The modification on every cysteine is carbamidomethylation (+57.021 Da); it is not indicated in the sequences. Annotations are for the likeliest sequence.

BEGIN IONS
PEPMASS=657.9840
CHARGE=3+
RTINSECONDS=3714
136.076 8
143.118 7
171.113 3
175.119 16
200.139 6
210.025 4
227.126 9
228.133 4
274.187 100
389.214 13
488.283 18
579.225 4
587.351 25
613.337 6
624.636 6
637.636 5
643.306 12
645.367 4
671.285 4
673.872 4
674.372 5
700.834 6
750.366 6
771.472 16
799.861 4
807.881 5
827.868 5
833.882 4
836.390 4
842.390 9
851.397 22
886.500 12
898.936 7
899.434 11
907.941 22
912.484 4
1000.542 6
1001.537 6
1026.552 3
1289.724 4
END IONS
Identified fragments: {"175.119": "y(1) +R", "274.187": "y(2) +V", "389.214": "y(3) +D", "488.283": "y(4) +V", "587.351": "y(5) +V", "771.472": "y(7) +LA", "886.500": "y(8) +D", "1000.542": "y(9) +N", "673.872": "y(12)(2+) +FAK", "143.118": "internal GI-CO", "171.113": "internal GI", "200.139": "internal AK", "674.372": "y(12)(2+) 13C"}
Peptide candidates:
1) TGISDVFAKNDLAVVDVR with an iron(III) ion in place of three protons (+52.911 Da) (unlocalised) (confidence 90%)
Protein: Nucleolin (NCL, P19338)
Position in protein: 325-342
Taxon: Homo sapiens
Precursor neutral mass: 1970.930 Da

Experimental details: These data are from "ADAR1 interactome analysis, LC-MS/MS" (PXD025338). Taxonomy: Homo sapiens. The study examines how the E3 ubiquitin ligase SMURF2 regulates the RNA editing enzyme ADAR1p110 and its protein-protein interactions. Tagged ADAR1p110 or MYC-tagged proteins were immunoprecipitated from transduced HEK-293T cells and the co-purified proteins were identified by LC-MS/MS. Sample conditions: strain: HEK-293T; material: cells. The protein sample was treated with trypsin for digestion. Spectra were recorded on Q Exactive using HCD fragmentation.